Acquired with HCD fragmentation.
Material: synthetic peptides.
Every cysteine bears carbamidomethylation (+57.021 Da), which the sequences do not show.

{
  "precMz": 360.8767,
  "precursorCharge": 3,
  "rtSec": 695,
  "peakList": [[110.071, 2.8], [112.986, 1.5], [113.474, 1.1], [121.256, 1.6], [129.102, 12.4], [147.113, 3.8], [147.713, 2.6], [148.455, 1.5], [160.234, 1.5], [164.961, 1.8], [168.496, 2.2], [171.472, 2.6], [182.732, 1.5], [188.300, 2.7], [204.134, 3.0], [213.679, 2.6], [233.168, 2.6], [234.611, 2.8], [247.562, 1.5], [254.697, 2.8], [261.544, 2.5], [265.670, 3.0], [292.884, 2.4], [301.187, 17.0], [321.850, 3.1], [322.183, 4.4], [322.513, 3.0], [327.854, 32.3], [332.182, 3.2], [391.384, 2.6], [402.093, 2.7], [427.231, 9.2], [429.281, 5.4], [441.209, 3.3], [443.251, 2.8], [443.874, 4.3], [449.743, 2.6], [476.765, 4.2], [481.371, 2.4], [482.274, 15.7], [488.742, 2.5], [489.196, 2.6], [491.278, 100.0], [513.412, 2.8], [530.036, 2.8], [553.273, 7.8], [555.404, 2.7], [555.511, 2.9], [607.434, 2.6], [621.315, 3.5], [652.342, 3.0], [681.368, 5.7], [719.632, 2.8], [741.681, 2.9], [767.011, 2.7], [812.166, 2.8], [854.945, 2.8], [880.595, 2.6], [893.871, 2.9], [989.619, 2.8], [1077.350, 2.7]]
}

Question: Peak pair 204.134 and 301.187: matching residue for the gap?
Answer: Peak-to-peak difference 97.053; matches proline (P), residue mass 97.053.

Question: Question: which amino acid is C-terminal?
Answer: Residue: lysine (K).

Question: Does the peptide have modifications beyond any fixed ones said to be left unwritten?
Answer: No, none to report.

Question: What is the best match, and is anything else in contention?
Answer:
* VPRSPDKPGK, probability 99%

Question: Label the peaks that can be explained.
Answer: {"y(1)-H2O": 129.10, "y(1)": 147.11, "y(2)": 204.13, "y(3)": 301.19, "y(9)+++": 327.85, "y(4)": 429.28, "y(9)-H2O++": 482.27, "y(9)++": 491.28, "int PRSPD": 553.27, "b(6)": 652.34, "int PRSPDK": 681.37}